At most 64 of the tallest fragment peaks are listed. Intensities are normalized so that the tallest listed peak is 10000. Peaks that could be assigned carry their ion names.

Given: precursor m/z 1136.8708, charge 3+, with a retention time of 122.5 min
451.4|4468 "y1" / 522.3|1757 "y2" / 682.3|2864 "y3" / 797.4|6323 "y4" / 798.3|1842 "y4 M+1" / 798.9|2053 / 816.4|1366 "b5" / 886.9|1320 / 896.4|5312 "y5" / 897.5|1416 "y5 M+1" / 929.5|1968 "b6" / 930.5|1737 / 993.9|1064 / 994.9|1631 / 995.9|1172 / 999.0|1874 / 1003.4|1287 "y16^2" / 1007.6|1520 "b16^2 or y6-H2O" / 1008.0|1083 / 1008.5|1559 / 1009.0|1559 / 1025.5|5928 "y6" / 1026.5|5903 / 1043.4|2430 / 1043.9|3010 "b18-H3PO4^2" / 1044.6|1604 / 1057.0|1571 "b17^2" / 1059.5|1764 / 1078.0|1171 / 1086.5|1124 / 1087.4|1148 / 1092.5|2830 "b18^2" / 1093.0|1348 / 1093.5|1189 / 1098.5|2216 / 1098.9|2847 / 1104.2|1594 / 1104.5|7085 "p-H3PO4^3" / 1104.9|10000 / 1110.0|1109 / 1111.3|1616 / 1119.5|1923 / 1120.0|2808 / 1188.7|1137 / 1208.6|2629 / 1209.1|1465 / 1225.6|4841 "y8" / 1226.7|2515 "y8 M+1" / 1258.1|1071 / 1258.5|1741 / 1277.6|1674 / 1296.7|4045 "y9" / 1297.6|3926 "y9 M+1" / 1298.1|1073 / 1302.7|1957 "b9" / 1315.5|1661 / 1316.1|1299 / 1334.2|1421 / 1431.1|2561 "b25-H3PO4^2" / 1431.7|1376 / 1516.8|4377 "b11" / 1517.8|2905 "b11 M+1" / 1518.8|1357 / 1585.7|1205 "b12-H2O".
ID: (tmtpro)-AGGYYLEEDTLSEGS(ph)GVASLEVDC(cam)AK(tmtpro) - about even; else (tmtpro)-AGGYYLEEDTLS(ph)EGSGVASLEVDC(cam)AK(tmtpro) - about even; else (tmtpro)-AGGYYLEEDT(ph)LSEGSGVASLEVDC(cam)AK(tmtpro) - less likely
From protein: Rho GTPase-activating protein 30 (ARHGAP30, Q7Z6I6)
Residues: 851-876
Taxon: Homo sapiens

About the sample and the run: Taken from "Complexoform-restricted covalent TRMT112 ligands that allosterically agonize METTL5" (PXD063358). organism=Homo sapiens. The sample: strain: Ramos; material: cells; extract: streptavidin enrichment of probe-labelled proteins (protein-directed ABPP); method: TMT multiplex, MS3, Orbitrap; multiplexed conditions: DMSO or competitors FWG-1A, FWG-1B, FWG-2A, FWG-2B (50 µM, 3 h) followed by alkyne probes FWG-3A, FWG-3B, FWG-4A, FWG-4B (10 µM, 1 h); fraction: 04. The digesting enzyme was trypsin. Which fragmentation method? CID. Fragments were measured at unit resolution, so match them within 0.5 m/z.